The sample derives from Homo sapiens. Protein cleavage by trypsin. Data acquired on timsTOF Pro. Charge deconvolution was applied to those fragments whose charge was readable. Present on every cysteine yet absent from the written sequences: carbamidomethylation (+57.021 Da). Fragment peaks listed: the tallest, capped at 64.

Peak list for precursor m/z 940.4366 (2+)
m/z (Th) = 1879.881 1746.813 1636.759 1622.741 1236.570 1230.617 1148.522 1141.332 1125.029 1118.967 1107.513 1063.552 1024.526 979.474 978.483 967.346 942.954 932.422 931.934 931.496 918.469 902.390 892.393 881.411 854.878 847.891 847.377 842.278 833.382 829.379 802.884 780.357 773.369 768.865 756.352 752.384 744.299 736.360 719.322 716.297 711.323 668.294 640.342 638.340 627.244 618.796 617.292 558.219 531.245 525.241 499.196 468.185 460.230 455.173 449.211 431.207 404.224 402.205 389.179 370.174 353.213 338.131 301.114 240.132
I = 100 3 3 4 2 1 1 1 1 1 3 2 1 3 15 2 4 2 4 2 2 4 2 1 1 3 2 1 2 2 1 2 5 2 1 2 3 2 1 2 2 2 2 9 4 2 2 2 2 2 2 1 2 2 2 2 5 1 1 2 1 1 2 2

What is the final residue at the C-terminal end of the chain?
Arginine (R).

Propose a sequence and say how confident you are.
#1 SVASGGWQEPENPHTQR	99%

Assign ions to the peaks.
404.224 y3; 638.340 y5; 752.384 y6; 881.411 y7; 978.483 y8; 1107.513 y9; 711.323 y11^2+; 1622.741 y14; 847.377 y15^2+; 402.205 b5; 773.369 b8; 902.390 b9; 240.132 b3-18; 780.357 b15-18^2+; 931.934 precursor-17^2+